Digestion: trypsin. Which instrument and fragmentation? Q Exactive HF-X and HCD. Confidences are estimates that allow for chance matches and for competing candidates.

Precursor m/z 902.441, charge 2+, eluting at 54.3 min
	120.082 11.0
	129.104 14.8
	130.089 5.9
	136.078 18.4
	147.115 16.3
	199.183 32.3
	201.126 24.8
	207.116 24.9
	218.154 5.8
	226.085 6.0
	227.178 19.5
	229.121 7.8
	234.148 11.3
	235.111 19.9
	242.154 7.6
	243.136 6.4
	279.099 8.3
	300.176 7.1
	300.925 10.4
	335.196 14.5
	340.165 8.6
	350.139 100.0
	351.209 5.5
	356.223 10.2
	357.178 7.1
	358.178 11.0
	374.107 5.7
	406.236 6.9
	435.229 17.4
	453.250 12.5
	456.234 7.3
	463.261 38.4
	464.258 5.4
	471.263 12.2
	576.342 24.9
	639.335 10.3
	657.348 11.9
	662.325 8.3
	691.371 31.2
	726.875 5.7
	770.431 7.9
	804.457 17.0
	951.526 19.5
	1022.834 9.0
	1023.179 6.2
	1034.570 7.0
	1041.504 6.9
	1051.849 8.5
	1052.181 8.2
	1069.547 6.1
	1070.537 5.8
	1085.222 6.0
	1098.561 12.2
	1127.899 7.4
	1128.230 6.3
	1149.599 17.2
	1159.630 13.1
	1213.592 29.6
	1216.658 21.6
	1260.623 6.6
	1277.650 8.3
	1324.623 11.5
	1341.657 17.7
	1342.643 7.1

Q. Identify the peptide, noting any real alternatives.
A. AYDIQDM(+15.99)FIDIGATSK, probability 99%

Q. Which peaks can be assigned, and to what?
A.
immonium F: 120.082
y1-H2O: 129.104
y1-NH3: 130.089
immonium Y: 136.078
y1: 147.115
internal DI-CO: 201.126
a2: 207.116
internal DI: 229.121
y2: 234.148
b2: 235.111
internal IQ: 242.154
internal YD: 279.099
y3: 335.196
b3: 350.139
y4: 406.236
y5: 463.261
y6: 576.342
y12-H2O²⁺: 662.325
y7: 691.371
y8: 804.457
y9: 951.526
y10-CH4SO: 1034.570
y10: 1098.561
y11-CH4SO: 1149.599
y11: 1213.592
y12-CH4SO: 1277.650
y12-NH3: 1324.623
y12: 1341.657

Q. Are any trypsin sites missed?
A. No missed sites.

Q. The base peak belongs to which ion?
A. m/z: 350.139 | Ion: b3 | Description: the first 3 residues (AYD), charge 1+

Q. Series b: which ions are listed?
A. b2 and b3.